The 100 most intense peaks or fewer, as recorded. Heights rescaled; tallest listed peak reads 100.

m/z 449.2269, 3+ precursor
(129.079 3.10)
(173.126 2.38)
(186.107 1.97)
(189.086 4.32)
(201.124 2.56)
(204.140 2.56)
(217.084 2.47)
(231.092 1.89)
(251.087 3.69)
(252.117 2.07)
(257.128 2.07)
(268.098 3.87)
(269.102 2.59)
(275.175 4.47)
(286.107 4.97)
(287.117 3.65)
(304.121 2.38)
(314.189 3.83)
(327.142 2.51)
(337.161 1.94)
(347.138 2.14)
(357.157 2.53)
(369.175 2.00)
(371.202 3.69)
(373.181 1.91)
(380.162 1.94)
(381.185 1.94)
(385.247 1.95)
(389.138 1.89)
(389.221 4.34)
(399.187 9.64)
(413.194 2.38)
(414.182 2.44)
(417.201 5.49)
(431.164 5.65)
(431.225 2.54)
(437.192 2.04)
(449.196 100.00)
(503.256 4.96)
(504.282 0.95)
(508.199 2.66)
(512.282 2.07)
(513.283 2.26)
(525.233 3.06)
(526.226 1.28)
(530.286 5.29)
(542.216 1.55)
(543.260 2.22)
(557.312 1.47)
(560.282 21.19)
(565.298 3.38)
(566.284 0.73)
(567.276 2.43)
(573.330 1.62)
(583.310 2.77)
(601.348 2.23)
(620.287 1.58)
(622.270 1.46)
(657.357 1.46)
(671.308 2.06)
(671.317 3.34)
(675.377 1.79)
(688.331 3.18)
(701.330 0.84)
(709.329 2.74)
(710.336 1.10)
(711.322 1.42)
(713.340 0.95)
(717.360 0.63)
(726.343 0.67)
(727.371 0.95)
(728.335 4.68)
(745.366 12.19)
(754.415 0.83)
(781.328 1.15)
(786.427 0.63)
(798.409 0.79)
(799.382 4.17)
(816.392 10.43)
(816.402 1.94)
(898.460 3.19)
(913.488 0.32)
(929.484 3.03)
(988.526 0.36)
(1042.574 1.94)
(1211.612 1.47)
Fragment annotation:
m/z 275.175: y3 +AGK
m/z 389.221: y4 +N
m/z 503.256: y5 +N
m/z 560.282: y6 +G
m/z 688.331: y7 +Q
m/z 745.366: y8 +G
m/z 373.181: y8++
m/z 816.392: y9 +A
m/z 929.484: y10 +I
m/z 1042.574: y11 +I
m/z 565.298: y12++ +S
m/z 217.084: b2 +DT
m/z 304.121: b3 +S
m/z 417.201: b4 +I
m/z 530.286: b5 +I
m/z 543.260: y6-NH3
m/z 671.308: y7-NH3
m/z 728.335: y8-NH3
m/z 799.382: y9-NH3
m/z 513.283: y11-NH3++
m/z 286.107: b3-H2O
m/z 399.187: b4-H2O
m/z 512.282: b5-H2O
m/z 583.310: b6-H2O
m/z 189.086: a2
m/z 201.124: int(SI)
m/z 257.128: int(AGQ)
m/z 385.247: int(SIIA)
First choice: DTSIIAGQGNNAGK
Match probability: 99%
Next best: none
Mods: none; Chemical formula: C54H92N18O22; Monoisotopic mass: 1344.6634 Da; Precursor mass error: -3.3 ppm; Share of listed intensity explained: 38%; Bonds covered: 10 of 13; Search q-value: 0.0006; Stretches of unproven order: D1-T2, A12-K14

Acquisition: Enzyme used for proteolysis: trypsin. MS instrument: TripleTOF 5600.